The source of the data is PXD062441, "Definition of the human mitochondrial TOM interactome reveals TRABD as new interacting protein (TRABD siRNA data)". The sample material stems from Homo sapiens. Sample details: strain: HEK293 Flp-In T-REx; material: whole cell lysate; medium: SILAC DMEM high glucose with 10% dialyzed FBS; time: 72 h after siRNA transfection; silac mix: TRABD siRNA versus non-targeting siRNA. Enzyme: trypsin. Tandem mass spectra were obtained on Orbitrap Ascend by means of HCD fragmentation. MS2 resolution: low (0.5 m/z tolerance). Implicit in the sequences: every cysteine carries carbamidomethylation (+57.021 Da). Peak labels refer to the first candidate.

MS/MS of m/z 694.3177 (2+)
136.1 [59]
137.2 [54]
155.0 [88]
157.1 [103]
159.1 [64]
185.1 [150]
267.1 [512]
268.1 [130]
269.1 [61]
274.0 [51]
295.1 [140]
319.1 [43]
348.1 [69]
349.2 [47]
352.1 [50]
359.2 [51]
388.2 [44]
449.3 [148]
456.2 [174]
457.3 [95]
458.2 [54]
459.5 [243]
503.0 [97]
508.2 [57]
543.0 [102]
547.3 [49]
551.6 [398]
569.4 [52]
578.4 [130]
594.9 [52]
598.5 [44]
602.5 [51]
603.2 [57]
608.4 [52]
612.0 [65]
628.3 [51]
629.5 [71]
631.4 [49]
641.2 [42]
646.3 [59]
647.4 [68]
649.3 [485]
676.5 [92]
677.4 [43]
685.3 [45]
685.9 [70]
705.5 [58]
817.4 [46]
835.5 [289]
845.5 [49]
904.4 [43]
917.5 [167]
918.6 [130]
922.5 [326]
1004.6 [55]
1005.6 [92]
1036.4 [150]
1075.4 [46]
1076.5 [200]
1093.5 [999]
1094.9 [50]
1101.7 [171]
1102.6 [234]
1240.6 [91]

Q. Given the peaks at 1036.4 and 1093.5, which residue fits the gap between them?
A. Delta = 57.1; match: glycine (G) (residue mass 57.0).

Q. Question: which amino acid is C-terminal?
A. That is arginine (R).

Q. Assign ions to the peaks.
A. imm(Y) at 136.1; imm(W) at 159.1; y1 at 185.1; a2 at 267.1; b2 at 295.1; y2 at 348.1; b3 at 352.1; y3 at 449.3; y9++ at 547.3; y4 at 578.4; y5-H2O at 631.4; y5 at 649.3; precursor-H2O++ at 685.3; y6-H2O at 817.4; y6 at 835.5; y7-H2O at 904.4; y7 at 922.5; y8 at 1036.4; y9-H2O at 1075.4; y9-NH3 at 1076.5; y9 at 1093.5; y10 at 1240.6

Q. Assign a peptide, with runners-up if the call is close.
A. FFGNSWAETYR(+10.01), probability 99%

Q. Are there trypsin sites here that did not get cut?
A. No.

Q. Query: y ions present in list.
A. y1, y2, y3, y4, y5, y6, y7, y8, y9 and y10.

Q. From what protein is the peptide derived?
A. Aflatoxin B1 aldehyde reductase member 2 (AKR7A2, O43488), residues 251 to 261.